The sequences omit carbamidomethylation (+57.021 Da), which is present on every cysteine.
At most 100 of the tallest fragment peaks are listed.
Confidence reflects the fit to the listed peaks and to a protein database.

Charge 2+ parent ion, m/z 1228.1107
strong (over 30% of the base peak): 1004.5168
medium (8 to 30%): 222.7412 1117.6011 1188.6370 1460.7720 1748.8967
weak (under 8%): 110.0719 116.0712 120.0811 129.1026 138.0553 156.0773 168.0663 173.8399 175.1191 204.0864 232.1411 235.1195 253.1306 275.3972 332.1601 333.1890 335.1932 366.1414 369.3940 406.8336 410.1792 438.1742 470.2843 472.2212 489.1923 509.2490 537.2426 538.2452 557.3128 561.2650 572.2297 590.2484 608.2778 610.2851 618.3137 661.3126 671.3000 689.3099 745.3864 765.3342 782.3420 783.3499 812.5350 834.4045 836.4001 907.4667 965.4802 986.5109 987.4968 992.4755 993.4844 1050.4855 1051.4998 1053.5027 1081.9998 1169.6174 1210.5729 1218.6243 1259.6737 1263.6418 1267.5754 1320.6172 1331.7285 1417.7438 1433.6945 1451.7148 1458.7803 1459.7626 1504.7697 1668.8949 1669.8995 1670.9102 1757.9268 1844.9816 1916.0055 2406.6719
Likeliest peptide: VSSSSGTTPFSSAAALPPGSYASLGR
Assignment confidence: very likely
Modified residues: none
Theoretical neutral mass: 2454.2027 Da
Share of listed intensity explained: 51%
From protein: CLIP-associating protein 1 (CLASP1, Q7Z460)
Protein's organism: Homo sapiens
Precursor neutral mass: 2454.207 Da
Annotation:
y(10): 1004.5168
y(18): 1748.8967
y(11): 1117.6011
y(12): 1188.6370
y(13): 1259.6737
y(1): 175.1191
y(9): 907.4667
b(8)-H2O: 689.3099
y(15): 1417.7438
b(16): 1451.7148
b(16)-H2O: 1433.6945
y(16): 1504.7697
y(10)-H2O: 986.5109
PFS internal: 332.1601
y(10)-NH3: 987.4968
y(2): 232.1411
PFSSAA internal: 561.2650
b(15)-H2O: 1320.6172
b(14): 1267.5754
immonium F: 120.0811

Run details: The sample was taken from Homo sapiens. Recorded for this sample: material: kidney tissue; method: LC-MS/MS, Q Exactive HF. Enzymatic digestion was performed using trypsin. MS2 fragmentation method: HCD.